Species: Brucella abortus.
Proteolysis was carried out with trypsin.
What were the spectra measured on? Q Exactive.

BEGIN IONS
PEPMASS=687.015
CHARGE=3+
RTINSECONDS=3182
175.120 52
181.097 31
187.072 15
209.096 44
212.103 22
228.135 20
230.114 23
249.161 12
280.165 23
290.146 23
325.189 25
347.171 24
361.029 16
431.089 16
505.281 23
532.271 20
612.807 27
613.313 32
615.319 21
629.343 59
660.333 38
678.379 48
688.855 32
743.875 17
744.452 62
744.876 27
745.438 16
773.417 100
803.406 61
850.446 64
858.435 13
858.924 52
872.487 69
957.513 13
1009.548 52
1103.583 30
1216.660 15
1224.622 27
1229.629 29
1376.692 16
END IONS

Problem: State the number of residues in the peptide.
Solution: Length: 17 residues.

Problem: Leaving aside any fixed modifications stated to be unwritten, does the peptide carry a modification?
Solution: No, nothing to report.

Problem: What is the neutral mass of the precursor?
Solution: Computed: 2058.023 Da. Method: (m/z − 1.00728) × 3.

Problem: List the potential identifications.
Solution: EPVQTQFGYHVIQLEDR (prob. 99%)

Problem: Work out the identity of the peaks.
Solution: 773.417 = y6+; 872.487 = y7+; 803.406 = y13++; 1009.548 = y8+; 858.924 = y14-NH3++; 175.120 = y1+; 660.333 = y5+; 688.855 = y11++; 1229.629 = y10+; 325.189 = int PVQ; 290.146 = y2+; 505.281 = y8++; 230.114 = int QT; 212.103 = int QT-H2O; 615.319 = y10++; 228.135 = int VQ; 532.271 = y4+; 743.875 = y12-H2O++; 1376.692 = y11+; 858.435 = y14-H2O++

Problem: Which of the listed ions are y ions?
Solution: y1, y2, y4, y5, y6, y7, y8, y10, y11 and y13.

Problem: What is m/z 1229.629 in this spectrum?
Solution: For m/z 1229.629, the assignment is y10+: the last 10 residues (GYHVIQLEDR), charge 1+.

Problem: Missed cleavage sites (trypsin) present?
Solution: The peptide contains none.